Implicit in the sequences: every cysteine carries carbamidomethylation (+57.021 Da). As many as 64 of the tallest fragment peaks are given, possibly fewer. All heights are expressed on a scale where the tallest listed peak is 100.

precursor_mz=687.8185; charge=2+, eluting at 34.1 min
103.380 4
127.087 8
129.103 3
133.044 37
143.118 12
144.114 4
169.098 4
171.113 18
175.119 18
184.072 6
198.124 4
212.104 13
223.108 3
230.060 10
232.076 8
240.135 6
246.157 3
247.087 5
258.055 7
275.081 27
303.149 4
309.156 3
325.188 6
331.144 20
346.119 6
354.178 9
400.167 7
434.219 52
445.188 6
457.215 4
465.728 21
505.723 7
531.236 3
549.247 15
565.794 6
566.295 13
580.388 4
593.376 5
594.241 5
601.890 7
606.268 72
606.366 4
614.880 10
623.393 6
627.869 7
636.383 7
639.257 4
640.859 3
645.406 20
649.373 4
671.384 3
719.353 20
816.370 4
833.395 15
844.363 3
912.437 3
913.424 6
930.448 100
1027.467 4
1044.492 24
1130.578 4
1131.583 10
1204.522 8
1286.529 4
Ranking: {"VACNPNIGN(+0.98)GMAR": "99%"}
Modifications: deamidation on N9
Molecular formula: C54H91N19O19S2
Calculated monoisotopic mass: 1373.6180 Da
Share of listed intensity explained: 71%
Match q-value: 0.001
Identified fragments:
103.380 4 n/a
127.087 8 n/a
129.103 3 n/a
133.044 37 imm(C(cam))
143.118 12 a2
144.114 4 n/a
169.098 4 n/a
171.113 18 b2
175.119 18 y1
184.072 6 n/a
198.124 4 n/a
212.104 13 int(NP)
223.108 3 n/a
230.060 10 n/a
232.076 8 int(AC)
240.135 6 n/a
246.157 3 y2
247.087 5 int(CN-CO)
258.055 7 n/a
275.081 27 int(CN)
303.149 4 a3
309.156 3 n/a
325.188 6 int(PNI)
331.144 20 b3
346.119 6 int(ACN)
354.178 9 n/a
400.167 7 n/a
434.219 52 y4
445.188 6 b4
457.215 4 y9-NH3^2+
465.728 21 y9^2+
505.723 7 n/a
531.236 3 n/a
549.247 15 y5
565.794 6 n/a
566.295 13 n/a
580.388 4 n/a
593.376 5 n/a
594.241 5 n/a
601.890 7 n/a
606.268 72 y6
606.366 4 n/a
614.880 10 n/a
623.393 6 n/a
627.869 7 n/a
636.383 7 n/a
639.257 4 b6-NH3
640.859 3 n/a
645.406 20 n/a
649.373 4 n/a
671.384 3 n/a
719.353 20 y7
816.370 4 y8-NH3
833.395 15 y8
844.363 3 n/a
912.437 3 n/a
913.424 6 y9-NH3
930.448 100 y9
1027.467 4 y10-NH3
1044.492 24 y10
1130.578 4 n/a
1131.583 10 n/a
1204.522 8 y11
1286.529 4 n/a

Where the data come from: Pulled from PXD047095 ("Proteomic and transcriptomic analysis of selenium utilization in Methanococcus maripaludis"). Taxon: Methanococcus maripaludis. Recorded for this sample: strain: JJ (DSM 2067); genome: CP026606; material: cells; medium: McSe medium. Digest: trypsin. Precursors were fragmented using HCD; instrument: Q Exactive.